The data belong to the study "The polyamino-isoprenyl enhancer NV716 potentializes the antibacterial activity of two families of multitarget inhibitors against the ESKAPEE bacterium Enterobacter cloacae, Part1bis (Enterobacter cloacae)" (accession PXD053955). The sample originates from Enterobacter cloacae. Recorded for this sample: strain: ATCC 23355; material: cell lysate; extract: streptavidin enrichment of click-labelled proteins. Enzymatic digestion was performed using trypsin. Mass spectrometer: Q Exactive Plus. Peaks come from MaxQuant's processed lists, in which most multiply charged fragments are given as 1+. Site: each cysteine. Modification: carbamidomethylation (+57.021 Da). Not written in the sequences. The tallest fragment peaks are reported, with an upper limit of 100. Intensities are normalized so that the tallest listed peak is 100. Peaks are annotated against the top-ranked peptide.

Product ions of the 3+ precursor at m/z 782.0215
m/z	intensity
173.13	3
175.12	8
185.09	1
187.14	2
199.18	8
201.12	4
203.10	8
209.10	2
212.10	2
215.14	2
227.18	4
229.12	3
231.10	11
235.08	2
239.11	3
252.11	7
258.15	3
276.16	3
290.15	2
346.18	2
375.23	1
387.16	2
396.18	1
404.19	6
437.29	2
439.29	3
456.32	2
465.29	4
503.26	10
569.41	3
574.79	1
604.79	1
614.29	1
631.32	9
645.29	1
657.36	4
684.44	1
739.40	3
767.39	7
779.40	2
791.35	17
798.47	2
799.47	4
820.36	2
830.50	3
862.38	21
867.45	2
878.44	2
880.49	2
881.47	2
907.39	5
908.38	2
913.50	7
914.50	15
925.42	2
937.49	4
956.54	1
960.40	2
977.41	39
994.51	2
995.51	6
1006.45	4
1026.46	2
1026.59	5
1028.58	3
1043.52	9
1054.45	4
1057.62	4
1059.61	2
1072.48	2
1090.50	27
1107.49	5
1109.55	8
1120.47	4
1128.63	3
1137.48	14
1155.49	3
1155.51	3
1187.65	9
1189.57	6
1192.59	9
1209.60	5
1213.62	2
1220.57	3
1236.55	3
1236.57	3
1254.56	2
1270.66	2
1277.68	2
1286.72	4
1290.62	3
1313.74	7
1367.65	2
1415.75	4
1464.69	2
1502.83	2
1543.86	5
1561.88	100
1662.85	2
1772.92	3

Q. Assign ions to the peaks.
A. y8 (977.41), y9 (1090.50), y7 (862.38), y6 (791.35), b10-H2O (1137.48), b2 (231.10), y4 (503.26), y5 (631.32), y1 (175.12), a2 (203.10), y10 (1189.57), y3 (404.19), b8 (907.39), b9 (1054.45), b11-H2O (1236.55), b10 (1155.49), y11 (1290.62), b11 (1254.56), y9-H2O (1072.48), a9 (1026.46), y3-NH3 (387.16), b12 (1367.65), y2 (290.15), y6++ (396.18), y5-NH3 (614.29)

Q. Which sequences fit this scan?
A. TEFDKDNGFTVLDACQVNDR [confident, 99%]

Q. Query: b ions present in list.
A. b2, b8, b9, b10, b11 and b12.

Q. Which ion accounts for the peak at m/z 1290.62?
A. What appears at m/z 1290.62 is y11, namely the last 11 residues (TVLDACQVNDR), charge 1+.